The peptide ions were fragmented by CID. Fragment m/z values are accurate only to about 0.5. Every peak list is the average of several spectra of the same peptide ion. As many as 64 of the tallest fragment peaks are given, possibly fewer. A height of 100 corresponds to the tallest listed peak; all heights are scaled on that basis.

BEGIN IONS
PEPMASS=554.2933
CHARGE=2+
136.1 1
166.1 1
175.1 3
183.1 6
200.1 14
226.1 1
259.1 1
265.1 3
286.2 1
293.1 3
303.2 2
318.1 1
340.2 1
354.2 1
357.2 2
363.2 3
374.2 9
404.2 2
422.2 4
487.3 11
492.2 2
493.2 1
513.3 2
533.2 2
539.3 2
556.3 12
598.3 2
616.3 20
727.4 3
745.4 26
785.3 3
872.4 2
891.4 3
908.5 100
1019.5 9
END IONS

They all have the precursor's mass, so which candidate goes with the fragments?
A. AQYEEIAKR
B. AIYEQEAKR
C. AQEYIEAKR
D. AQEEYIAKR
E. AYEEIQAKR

A, i.e. AQYEEIAKR. Tally of matched b and y ions: 10 for A, 3 for B, 7 for C, 6 for D and 4 for E.

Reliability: very likely, 95%
Labelled peaks:
mz,ion
908.5,y7
745.4,y6
616.3,y5
200.1,b2
487.3,y4
374.2,y3
1019.5,y8-NH3
183.1,b2-NH3
891.4,y7-NH3
727.4,y6-H2O
363.2,b3
175.1,y1
357.2,y3-NH3
492.2,b4
303.2,y2
136.1,Imm-Y